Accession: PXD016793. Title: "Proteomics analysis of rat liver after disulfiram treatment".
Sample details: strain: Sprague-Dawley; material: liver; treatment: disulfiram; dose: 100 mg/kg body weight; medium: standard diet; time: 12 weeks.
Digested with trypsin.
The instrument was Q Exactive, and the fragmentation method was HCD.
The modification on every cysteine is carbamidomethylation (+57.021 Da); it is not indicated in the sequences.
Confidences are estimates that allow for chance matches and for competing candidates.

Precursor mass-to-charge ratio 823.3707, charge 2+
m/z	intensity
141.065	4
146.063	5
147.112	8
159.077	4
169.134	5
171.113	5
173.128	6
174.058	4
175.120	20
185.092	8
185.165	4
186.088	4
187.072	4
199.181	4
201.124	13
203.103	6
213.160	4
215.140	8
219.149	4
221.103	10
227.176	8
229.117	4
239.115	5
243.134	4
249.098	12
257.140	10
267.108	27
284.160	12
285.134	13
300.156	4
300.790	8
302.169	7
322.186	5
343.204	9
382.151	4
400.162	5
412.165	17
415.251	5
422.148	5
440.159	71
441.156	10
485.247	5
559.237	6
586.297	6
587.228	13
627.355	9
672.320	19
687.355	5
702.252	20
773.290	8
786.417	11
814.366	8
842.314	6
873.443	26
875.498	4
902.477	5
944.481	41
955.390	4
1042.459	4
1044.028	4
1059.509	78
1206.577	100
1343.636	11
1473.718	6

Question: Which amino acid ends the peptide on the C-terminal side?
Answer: Arginine [R].

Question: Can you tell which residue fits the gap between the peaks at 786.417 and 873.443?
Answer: With a residue mass of 87.032, serine (S) matches the gap of 87.026.

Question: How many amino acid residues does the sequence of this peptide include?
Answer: It has 13 residues.

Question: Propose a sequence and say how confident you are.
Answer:
1. (ac)-MEHFDASLSTYFR | 0.99

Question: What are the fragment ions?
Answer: [(175.120, "y1"), (322.186, "y2"), (485.247, "y3"), (586.297, "y4"), (786.417, "y6"), (873.443, "y7"), (944.481, "y8"), (1059.509, "y9"), (1206.577, "y10"), (1343.636, "y11"), (672.320, "y11^2"), (174.058, "b1"), (440.159, "b3"), (587.228, "b4"), (702.252, "b5"), (773.290, "b6"), (422.148, "b3-H2O"), (842.314, "b7-H2O"), (955.390, "b8-H2O"), (146.063, "a1"), (412.165, "a3"), (814.366, "p-H2O^2"), (141.065, "int(AS-H2O)"), (159.077, "int(AS)"), (173.128, "int(SL-CO)"), (187.072, "int(DA)"), (201.124, "int(SL)"), (239.115, "int(EH-CO)"), (249.098, "int(EH-H2O)"), (257.140, "int(HF-CO)"), (267.108, "int(EH)"), (284.160, "int(LST-H2O)"), (285.134, "int(HF)"), (302.169, "int(LST)"), (400.162, "int(HFD)")]

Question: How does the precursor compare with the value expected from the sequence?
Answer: The m/z should be 823.3694 in theory, so the error is +1.6 ppm.

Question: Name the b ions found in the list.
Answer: b1, b3, b4, b5 and b6.